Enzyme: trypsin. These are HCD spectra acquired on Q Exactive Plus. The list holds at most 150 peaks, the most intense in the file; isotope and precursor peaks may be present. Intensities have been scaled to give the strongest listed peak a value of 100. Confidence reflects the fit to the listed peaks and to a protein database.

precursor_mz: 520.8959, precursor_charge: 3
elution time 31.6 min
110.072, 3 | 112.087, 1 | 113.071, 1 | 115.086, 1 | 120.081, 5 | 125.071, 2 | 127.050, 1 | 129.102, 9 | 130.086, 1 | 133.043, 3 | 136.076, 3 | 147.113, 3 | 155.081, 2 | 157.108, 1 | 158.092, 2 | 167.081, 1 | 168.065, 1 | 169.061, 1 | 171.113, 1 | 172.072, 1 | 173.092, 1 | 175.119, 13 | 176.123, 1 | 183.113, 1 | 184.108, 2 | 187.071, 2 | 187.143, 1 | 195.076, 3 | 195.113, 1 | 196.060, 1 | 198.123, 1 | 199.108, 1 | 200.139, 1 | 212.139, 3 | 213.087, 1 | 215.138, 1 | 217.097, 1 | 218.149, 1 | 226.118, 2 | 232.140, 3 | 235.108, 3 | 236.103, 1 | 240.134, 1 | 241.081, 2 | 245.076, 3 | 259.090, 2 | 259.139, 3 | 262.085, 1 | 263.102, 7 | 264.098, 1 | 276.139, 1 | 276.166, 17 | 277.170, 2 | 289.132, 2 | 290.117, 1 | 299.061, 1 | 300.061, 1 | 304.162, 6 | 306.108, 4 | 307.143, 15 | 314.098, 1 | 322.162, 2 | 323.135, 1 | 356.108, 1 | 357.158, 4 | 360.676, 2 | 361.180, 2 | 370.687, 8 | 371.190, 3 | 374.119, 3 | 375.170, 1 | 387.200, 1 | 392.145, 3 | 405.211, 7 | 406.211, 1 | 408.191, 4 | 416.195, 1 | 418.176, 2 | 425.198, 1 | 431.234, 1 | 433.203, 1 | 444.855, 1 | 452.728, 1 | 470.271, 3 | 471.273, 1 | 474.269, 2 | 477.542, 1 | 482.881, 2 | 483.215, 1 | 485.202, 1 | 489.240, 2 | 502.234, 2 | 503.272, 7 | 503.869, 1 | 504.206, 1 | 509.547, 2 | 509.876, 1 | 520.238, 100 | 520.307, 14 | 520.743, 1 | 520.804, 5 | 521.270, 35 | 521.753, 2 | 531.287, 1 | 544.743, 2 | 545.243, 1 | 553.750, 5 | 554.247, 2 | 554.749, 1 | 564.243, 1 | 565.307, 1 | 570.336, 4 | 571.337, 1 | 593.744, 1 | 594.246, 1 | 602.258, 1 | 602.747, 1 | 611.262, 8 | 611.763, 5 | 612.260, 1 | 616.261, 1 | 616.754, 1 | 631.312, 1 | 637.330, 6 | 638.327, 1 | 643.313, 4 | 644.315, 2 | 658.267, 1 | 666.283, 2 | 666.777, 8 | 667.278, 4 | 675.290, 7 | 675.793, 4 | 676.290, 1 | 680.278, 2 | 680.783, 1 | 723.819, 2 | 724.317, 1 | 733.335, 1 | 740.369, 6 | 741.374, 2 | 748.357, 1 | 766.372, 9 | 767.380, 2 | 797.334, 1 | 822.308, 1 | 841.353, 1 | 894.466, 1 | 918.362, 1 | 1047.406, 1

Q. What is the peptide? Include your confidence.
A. NPQDEQERMEER
Confidence: confident

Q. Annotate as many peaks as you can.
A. y1 (175.119), y2 (304.162), y3 (433.203), y4 (564.243), y5++ (360.676), y6++ (425.198), y8++ (553.750), y9++ (611.262), y10++ (675.290), y11++ (723.819), y11+++ (482.881), y1-H2O (157.108), y1-NH3 (158.092), y6-H2O++ (416.195), y8-H2O++ (544.743), y9-H2O++ (602.258), y9-NH3++ (602.747), y10-H2O++ (666.283), y10-NH3++ (666.777), b2-NH3 (195.076), b3-NH3 (323.135), a2 (184.108), immonium R-NH3 (112.087), y1 13C (176.123), y11+++ 13C (483.215), y8-H2O++ 13C (545.243), y8++ 13C (554.247), y8++ 13C2 (554.749), y9++ 13C (611.763), y9++ 13C2 (612.260), y10-NH3++ 13C (667.278), y10++ 13C (675.793), y10++ 13C2 (676.290), y11++ 13C (724.317)